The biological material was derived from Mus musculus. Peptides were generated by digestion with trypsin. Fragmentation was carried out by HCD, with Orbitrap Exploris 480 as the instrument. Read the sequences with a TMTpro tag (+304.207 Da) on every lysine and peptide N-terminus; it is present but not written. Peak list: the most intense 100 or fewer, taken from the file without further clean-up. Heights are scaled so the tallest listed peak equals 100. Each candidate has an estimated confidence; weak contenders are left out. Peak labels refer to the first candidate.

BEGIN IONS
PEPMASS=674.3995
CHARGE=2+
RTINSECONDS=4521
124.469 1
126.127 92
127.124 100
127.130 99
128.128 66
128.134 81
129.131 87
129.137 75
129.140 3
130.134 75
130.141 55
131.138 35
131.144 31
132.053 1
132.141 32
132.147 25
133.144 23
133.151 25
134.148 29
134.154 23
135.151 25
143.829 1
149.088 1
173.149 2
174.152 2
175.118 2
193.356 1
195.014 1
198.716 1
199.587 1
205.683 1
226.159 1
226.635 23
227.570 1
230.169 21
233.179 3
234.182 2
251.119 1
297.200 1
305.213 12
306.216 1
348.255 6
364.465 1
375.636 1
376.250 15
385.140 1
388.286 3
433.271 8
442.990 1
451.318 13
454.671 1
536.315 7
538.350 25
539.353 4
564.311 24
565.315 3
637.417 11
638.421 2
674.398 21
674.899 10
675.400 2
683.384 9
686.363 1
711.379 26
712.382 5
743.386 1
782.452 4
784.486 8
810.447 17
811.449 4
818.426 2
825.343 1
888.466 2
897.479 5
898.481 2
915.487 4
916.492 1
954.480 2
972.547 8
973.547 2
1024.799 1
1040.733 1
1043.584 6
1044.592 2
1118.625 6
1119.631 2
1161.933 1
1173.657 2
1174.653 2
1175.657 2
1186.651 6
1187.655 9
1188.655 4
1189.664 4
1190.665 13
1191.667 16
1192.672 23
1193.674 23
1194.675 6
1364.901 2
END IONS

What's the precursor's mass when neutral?
Neutral mass: 1346.784 Da; formula: (m/z − 1.00728) × 2.

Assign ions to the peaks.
[(451.32, "y1 +K"), (538.35, "y2 +S"), (637.42, "y3 +V"), (784.49, "y4 +F"), (972.55, "y6 +GM"), (376.25, "b1 +A"), (433.27, "b2 +G"), (564.31, "b3 +M"), (711.38, "b4 +F"), (810.45, "b5 +V"), (897.48, "b6 +S"), (348.26, "a1"), (536.32, "a3"), (683.38, "a4"), (782.45, "a5"), (674.40, "precursor^2+"), (305.21, "tag ion"), (126.13, "tag reporter"), (127.12, "tag reporter"), (127.13, "tag reporter"), (128.13, "tag reporter"), (128.13, "tag reporter"), (129.13, "tag reporter"), (129.14, "tag reporter"), (129.14, "tag reporter"), (130.13, "tag reporter"), (130.14, "tag reporter"), (131.14, "tag reporter"), (131.14, "tag reporter"), (132.14, "tag reporter"), (132.15, "tag reporter"), (133.14, "tag reporter"), (133.15, "tag reporter"), (134.15, "tag reporter"), (134.15, "tag reporter"), (135.15, "tag reporter"), (306.22, "tag ion 13C"), (539.35, "y2 13C"), (565.32, "b3 13C"), (638.42, "y3 13C"), (674.90, "precursor^2+ 13C"), (675.40, "precursor^2+ 13C2"), (712.38, "b4 13C"), (811.45, "b5 13C"), (898.48, "b6 13C"), (973.55, "y6 13C")]

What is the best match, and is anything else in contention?
AGMFVSK
Assignment confidence: 0.99